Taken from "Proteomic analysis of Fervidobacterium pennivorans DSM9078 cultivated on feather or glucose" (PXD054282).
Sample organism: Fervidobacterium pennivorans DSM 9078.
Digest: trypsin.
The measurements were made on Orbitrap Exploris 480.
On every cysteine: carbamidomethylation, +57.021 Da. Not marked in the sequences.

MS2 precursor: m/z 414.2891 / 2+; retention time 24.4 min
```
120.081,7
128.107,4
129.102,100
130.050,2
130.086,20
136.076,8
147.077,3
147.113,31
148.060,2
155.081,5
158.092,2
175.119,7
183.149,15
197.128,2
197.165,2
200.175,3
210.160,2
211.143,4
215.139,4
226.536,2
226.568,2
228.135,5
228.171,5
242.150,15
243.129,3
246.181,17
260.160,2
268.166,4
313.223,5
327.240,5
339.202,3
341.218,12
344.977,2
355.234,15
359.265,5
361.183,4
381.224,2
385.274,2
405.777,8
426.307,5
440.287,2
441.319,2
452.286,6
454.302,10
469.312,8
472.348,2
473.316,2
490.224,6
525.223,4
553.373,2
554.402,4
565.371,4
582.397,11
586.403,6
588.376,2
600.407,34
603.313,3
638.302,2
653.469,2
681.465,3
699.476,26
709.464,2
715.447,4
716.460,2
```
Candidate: KVGALIVK
Conf.: confident
Close rivals: none
Modified residues: none
Monoisotopic mass: 826.5640 Da
Precursor mass error: -0.5 ppm
Share of listed intensity explained: 72%
Bonds covered: 6 of 7
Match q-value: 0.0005
Neutral mass: 826.564 Da
Residues the ladder does not order: G3-A4
Ions assigned: {"147.113": "y1", "246.181": "y2", "359.265": "y3", "472.348": "y4", "600.407": "y6", "699.476": "y7", "228.171": "b2", "469.312": "b5", "582.397": "b6", "681.465": "b7", "129.102": "y1-18", "130.086": "y1-17", "210.160": "b2-18", "211.143": "b2-17", "268.166": "b3-17", "339.202": "b4-17", "452.286": "b5-17", "565.371": "b6-17", "200.175": "a2", "441.319": "a5", "554.402": "a6", "653.469": "a7", "405.777": "parent-17(2+)", "228.135": "int VGA", "242.150": "int GAL", "341.218": "int VGAL", "355.234": "int GALI"}